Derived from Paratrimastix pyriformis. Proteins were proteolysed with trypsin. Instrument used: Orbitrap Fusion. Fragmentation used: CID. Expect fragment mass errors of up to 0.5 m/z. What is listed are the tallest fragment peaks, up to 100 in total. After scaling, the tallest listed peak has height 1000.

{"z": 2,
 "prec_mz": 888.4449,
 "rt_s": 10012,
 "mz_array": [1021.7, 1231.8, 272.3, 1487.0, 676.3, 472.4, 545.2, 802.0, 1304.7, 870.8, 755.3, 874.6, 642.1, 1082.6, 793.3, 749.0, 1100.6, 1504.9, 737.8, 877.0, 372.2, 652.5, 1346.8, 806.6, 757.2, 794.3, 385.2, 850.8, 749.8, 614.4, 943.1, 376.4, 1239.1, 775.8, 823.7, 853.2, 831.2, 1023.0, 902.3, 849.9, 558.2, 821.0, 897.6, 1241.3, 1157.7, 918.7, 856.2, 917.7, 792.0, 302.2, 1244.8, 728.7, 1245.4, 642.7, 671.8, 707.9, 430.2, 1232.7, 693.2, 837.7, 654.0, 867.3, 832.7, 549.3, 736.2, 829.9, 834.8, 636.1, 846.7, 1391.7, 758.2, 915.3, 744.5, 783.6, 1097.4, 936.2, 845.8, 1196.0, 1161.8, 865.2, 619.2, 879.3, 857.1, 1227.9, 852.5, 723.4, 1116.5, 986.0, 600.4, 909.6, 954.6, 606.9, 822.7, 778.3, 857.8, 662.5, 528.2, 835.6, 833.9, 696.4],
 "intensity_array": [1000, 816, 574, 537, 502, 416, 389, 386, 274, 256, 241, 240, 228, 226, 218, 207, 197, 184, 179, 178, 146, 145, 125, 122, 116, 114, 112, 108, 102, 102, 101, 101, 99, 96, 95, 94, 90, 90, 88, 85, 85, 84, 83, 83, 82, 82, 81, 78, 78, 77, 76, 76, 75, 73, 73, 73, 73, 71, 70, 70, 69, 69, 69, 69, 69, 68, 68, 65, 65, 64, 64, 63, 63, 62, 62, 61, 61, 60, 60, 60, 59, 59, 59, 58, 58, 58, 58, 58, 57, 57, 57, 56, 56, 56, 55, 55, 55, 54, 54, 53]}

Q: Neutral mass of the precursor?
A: It is 1774.875 Da, since (m/z − 1.00728) × 2 gives that value.

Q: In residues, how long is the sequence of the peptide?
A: Number of residues: 15.

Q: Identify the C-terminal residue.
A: Arginine, R.

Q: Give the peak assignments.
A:
y2 272.3
b2 302.2
y3 385.2
b3 430.2
y4 472.4
b4-NH3 528.2
b4 545.2
a5 614.4
b5 642.1
y6 676.3
b6 755.3
y14 2+ 802.0
y7-NH3 806.6
y7 823.7
b7 852.5
y9 1021.7
b9-H2O 1082.6
b9 1100.6
b10 1157.7
y11 1231.8
y11 isotope 1232.7
b11 1304.7
y12 1346.8
b12 1391.7
b13 1504.9

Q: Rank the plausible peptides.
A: [+42.0106]-MQQDPLPTFGFSIPR
Chance of being right: 0.99

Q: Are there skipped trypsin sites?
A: The peptide contains none.